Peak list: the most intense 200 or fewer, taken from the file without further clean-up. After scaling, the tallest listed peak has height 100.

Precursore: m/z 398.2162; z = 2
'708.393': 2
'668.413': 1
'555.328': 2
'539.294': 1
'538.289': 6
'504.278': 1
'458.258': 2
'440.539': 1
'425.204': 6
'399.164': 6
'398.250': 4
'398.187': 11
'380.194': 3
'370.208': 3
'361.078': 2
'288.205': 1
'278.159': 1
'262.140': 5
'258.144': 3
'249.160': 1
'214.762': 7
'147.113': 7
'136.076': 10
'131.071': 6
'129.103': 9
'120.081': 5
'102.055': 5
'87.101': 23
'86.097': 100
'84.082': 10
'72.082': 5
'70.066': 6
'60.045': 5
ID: SGILYDK (confidence 45%) or SGLIYDK (confidence 45%)
Matched peaks, taking the likeliest candidate: 147.113: y1 | 262.140: y2 | 425.204: y3 | 538.289: y4 | 708.393: y6 | 258.144: b3 | 129.103: y1-H2O | 60.045: a1 | 84.082: imm. K-NH3 | 86.097: imm. L/I | 136.076: imm. Y | 87.101: imm. L/I 13C | 539.294: y4 13C

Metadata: Source species: Plasmodium falciparum 3D7. Digested with trypsin. Spectra from Q Exactive HF-X, fragmentation method HCD.